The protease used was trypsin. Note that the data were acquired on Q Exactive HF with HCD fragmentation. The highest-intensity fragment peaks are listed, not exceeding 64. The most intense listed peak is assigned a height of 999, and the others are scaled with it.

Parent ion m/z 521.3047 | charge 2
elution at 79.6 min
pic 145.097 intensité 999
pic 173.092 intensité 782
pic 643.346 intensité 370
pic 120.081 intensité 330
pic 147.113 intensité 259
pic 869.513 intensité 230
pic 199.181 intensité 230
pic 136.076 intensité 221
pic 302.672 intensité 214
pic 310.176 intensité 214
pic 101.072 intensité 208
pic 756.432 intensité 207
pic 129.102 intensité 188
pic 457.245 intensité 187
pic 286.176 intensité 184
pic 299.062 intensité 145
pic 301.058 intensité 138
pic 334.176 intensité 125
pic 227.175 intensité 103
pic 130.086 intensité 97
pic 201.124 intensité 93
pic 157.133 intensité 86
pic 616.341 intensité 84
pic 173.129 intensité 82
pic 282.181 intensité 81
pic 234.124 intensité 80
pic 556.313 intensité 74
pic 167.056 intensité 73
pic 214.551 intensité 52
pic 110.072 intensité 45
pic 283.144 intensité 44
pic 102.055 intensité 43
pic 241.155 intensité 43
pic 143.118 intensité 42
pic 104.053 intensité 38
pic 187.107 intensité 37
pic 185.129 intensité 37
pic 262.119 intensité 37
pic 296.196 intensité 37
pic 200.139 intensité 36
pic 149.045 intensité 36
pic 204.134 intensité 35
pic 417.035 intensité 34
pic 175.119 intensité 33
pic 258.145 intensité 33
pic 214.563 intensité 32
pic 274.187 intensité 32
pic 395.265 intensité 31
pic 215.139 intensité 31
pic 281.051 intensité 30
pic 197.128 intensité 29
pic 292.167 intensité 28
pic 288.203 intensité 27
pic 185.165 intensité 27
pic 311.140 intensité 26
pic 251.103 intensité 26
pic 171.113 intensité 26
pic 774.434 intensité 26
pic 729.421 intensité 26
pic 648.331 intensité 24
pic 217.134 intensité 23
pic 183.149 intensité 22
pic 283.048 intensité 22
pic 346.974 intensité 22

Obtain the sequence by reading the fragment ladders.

With m/z 521.3047 and charge 2+, the precursor has a neutral mass of 1040.595 Da.

Starting from water plus a proton (19.018), the y series reads from the C-terminus:
y1 147.113: +128.095 = K
y2 310.176: +163.063 = Y
y3 457.245: +147.069 = F
y4 556.313: +99.068 = V
y5 643.346: +87.033 = S
y6 756.432: +113.086 = L/I
y7 869.513: +113.081 = L/I
Remaining mass between the last y ion and MH+: 172.09 = possibly A + T

b series, read from the N-terminus, starting from a proton (1.007):
b2 173.092: +172.085 = possibly A + T
b3 286.176: +113.084 = L/I

That gives [172.085 Da]LLSVFYK; these steps do not settle the rest. Leu and Ile weigh the same, so both are written L.

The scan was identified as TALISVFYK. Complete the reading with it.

TA weighs 172.085, for the gap of 172.085.
Whole peptide: calculated 1040.591 Da, measured 1040.595.

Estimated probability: 99%
Assigned peaks: 147.113 is y1 | 310.176 is y2 | 457.245 is y3 | 556.313 is y4 | 643.346 is y5 | 756.432 is y6 | 869.513 is y7 | 173.092 is b2 | 286.176 is b3 | 129.102 is y1-18 | 130.086 is y1-17 | 292.167 is y2-18 | 145.097 is a2 | 157.133 is internal-AL-28 | 173.129 is internal-IS-28 | 185.129 is internal-AL | 187.107 is internal-SV | 199.181 is internal-LI-28 | 201.124 is internal-IS | 227.175 is internal-LI | 283.144 is internal-FY-28 | 311.140 is internal-FY | 334.176 is internal-SVF | 120.081 is Imm-F | 136.076 is Imm-Y